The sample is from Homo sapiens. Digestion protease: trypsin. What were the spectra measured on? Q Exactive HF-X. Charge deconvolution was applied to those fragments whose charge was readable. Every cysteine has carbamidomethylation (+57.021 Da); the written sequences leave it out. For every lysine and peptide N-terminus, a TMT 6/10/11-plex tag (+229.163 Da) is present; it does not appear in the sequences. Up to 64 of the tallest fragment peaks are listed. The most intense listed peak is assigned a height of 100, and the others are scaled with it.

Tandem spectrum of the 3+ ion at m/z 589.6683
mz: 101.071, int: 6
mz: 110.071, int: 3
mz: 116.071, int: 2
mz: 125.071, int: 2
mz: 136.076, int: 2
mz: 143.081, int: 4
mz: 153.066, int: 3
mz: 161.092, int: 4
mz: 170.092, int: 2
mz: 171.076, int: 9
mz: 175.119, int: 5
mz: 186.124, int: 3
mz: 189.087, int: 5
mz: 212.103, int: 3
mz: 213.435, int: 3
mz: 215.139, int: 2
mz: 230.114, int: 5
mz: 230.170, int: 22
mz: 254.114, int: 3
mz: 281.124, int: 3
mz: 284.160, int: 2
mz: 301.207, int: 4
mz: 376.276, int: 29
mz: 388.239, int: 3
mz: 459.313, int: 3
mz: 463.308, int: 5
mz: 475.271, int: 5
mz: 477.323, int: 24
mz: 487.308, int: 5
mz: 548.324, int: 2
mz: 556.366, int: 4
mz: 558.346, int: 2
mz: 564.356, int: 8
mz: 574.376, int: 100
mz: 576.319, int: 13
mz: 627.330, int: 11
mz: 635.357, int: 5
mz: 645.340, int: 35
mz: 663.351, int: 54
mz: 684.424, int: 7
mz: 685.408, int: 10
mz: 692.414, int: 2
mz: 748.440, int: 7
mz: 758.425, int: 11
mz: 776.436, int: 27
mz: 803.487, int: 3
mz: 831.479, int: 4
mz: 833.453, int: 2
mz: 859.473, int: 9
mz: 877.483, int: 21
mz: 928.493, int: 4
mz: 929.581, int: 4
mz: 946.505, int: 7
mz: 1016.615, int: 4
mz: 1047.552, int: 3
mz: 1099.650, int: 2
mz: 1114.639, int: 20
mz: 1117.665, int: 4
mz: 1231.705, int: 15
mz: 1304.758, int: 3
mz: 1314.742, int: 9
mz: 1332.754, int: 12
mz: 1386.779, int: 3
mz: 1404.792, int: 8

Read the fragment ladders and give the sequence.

Precursor m/z 589.6683, charge 3+, neutral mass 1765.983 Da.

Series: y; read from: C-terminus; start: water plus a proton (19.018):
y1 376.276: +357.258 = K(+229.16)
y2 477.323: +101.047 = T
y3 574.376: +97.053 = P
y5 803.487: +229.111 = possibly Q + T
Spacing between the final y ion and MH+: 963.50 = residues left unassigned

b ladder (N-terminus first), start = proton (1.007):
b1 301.207: +300.200 = A with the terminal +229.16
b2 388.239: +87.032 = S
b3 475.271: +87.032 = S
b4 576.319: +101.048 = T
b5 663.351: +87.032 = S
b6 776.436: +113.085 = L/I
b7 877.483: +101.047 = T

From b 877.483, y 803.487 and the neutral mass: 87.03 = S

That gives ASSTSLTS{229.111}PTK; these steps do not settle the rest. Mass does not tell L from I, so L stands for either.

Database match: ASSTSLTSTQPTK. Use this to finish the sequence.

229.111: TQ, 229.106 by calculation
Its calculated mass is 1765.983 Da, and the precursor gives 1765.983.

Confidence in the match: confident, 99%
Fragment annotation: Q immonium at 101.071, int. ST-CO at 161.092, int. ST-H2O at 171.076, int. ST at 189.087, int. TQ-H2O at 212.103, int. LT at 215.139, int. TQ at 230.114, tag ion at 230.170, b(1) at 301.207, y(1) at 376.276, b(2) at 388.239, y(2)-H2O at 459.313, b(3) at 475.271, y(2) at 477.323, a(4) at 548.324, y(3)-H2O at 556.366, y(3) at 574.376, b(4) at 576.319, a(5) at 635.357, b(5)-H2O at 645.340, b(5) at 663.351, y(4)-H2O at 684.424, y(4)-NH3 at 685.408, a(6) at 748.440, b(6)-H2O at 758.425, b(6) at 776.436, y(5) at 803.487, b(7)-H2O at 859.473, b(7) at 877.483, b(8)-H2O at 946.505, b(9)-H2O at 1047.552